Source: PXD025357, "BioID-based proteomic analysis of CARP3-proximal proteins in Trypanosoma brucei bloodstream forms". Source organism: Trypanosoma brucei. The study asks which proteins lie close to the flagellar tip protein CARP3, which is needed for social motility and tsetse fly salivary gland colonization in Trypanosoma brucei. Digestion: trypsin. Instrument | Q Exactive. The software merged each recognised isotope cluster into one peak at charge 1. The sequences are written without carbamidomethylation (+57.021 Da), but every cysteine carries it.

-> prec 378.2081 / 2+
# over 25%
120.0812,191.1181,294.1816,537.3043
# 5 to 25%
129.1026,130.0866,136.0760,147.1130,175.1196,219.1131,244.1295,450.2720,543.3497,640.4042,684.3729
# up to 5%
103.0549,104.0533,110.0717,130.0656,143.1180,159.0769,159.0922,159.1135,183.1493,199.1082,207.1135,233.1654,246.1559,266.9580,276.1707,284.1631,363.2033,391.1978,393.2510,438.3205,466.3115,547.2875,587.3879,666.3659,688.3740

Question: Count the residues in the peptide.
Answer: Residue count: 7.

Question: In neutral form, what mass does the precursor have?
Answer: 754.402 Da [(m/z − 1.00728) × 2].

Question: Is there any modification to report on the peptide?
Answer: No reportable modification.

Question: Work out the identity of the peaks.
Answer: y1+ +K (147.1130) | y2+ +F (294.1816) | y3+ +V (393.2510) | y4+ +G (450.2720) | y5+ +S (537.3043) | y6+ +F (684.3729) | b2+ +AF (219.1131) | y1-H2O+ (129.1026) | y1-NH3+ (130.0866) | y2-H2O+ (276.1707) | y6-H2O+ (666.3659) | a2+ (191.1181) | int. SGV (244.1295) | int. FSGV (391.1978) | Imm-F (120.0812)

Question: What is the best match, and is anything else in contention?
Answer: AFSGVFK 99%

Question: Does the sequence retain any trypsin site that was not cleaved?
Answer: No.

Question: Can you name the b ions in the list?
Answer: b2.

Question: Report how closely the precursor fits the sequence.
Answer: Calculated m/z: 378.2080; error: +0.4 ppm.

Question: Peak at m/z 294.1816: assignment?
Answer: m/z 294.1816 represents y2+, namely the last 2 residues (FK), charge 1+.